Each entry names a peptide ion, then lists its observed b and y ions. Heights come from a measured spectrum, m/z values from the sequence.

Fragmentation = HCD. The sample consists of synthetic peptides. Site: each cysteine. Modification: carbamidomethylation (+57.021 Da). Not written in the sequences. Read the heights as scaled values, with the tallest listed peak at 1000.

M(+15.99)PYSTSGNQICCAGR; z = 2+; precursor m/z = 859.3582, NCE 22
(408.16, 333) b(3),(623.24, 667) y(5),(737.31, 1000) y(13)^2+,(1035.45, 667) y(9),(1122.48, 667) y(10),(1223.53, 667) y(11),
(1310.56, 667) y(12)

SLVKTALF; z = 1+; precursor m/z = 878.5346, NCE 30
(201.12, 870) b(2),(300.19, 540) b(3),(428.29, 280) b(4),(529.33, 970) b(5),(579.35, 660) y(5),(600.37, 1000) b(6),
(678.42, 200) y(6),(713.46, 740) b(7)

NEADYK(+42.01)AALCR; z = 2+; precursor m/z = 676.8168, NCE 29
(175.12, 110) y(1),(244.09, 790) b(2),(315.13, 300) b(3),(335.15, 240) y(2),(380.71, 40) y(6)^2+,(430.16, 220) b(4),
(448.23, 310) y(3),(462.24, 110) y(7)^2+,(519.27, 500) y(4),(555.27, 20) y(9)^2+,(590.31, 1000) y(5),(593.22, 60) b(5),
(760.41, 620) y(6),(763.33, 50) b(6),(834.36, 20) b(7),(905.40, 20) b(8),(923.48, 540) y(7),(1038.50, 740) y(8),
(1109.54, 850) y(9),(1238.58, 10) y(10)

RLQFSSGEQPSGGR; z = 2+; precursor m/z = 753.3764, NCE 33
(175.12, 350) y(1),(289.16, 110) y(3),(398.25, 110) b(3),(473.25, 420) y(5),(601.31, 590) y(6),(632.35, 110) b(5),
(719.38, 120) b(6),(730.35, 110) y(7),(776.40, 80) b(7),(787.37, 130) y(8),(874.40, 180) y(9),(905.45, 810) b(8),
(961.43, 220) y(10),(1033.51, 1000) b(9),(1108.50, 240) y(11),(1217.59, 120) b(11),(1236.56, 300) y(12),(1331.63, 220) b(13),
(1349.64, 430) y(13)

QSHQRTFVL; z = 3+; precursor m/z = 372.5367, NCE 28
(132.10, 1000) y(1),(216.10, 31) b(2),(231.17, 46) y(2),(319.16, 46) b(5)^2+,(353.16, 62) b(3),(369.69, 431) b(6)^2+,
(443.22, 477) b(7)^2+,(492.75, 108) b(8)^2+,(494.27, 15) y(8)^2+,(635.39, 31) y(5),(637.32, 31) b(5),(738.36, 92) b(6),
(763.45, 46) y(6),(885.43, 200) b(7)

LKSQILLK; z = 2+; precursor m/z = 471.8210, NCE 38
(147.11, 675) y(1),(242.19, 253) b(2),(260.20, 494) y(2),(373.28, 422) y(3),(415.28, 181) y(7)^2+,(457.28, 181) b(4),
(486.36, 229) y(4),(570.36, 277) b(5),(614.42, 72) y(5),(683.45, 181) b(6),(701.46, 1000) y(6),(829.55, 205) y(7)

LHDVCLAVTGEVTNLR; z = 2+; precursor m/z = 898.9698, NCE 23
(251.15, 1000) b(2),(366.18, 490) b(3),(465.25, 620) b(4),(503.29, 230) y(4),(625.28, 320) b(5),(738.36, 410) b(6),
(788.43, 370) y(7),(809.40, 530) b(7),(842.43, 350) y(15)^2+,(889.47, 650) y(8),(908.47, 740) b(8),(988.54, 620) y(9),
(1009.51, 290) b(9),(1059.58, 430) y(10),(1172.66, 430) y(11),(1332.69, 630) y(12),(1431.76, 310) y(13),(1546.79, 650) y(14)

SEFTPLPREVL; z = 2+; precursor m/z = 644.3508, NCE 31
(132.10, 10) y(1),(217.08, 290) b(2),(364.15, 110) b(3),(412.26, 100) y(7)^2+,(462.78, 20) y(8)^2+,(465.20, 60) b(4),
(613.37, 250) y(5),(726.45, 50) y(6),(823.50, 1000) y(7),(924.55, 170) y(8),(1057.53, 10) b(9),(1071.62, 130) y(9)

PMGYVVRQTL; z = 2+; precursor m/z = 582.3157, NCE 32
(132.10, 30) y(1),(229.10, 160) b(2),(286.12, 150) b(3),(449.19, 60) b(4),(466.24, 20) b(8)^2+,(516.77, 30) b(9)^2+,
(517.31, 70) y(4),(548.25, 40) b(5),(616.38, 170) y(5),(715.45, 210) y(6),(878.51, 90) y(7),(935.53, 1000) y(8),
(1066.57, 490) y(9)

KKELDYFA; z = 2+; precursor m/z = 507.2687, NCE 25
(237.12, 550) y(2),(257.20, 40) b(2),(386.24, 30) b(3),(389.21, 130) b(6)^2+,(400.19, 70) y(3),(462.74, 1000) b(7)^2+,
(499.32, 80) b(4),(614.35, 200) b(5),(777.41, 600) b(6),(885.44, 50) y(7),(924.48, 140) b(7)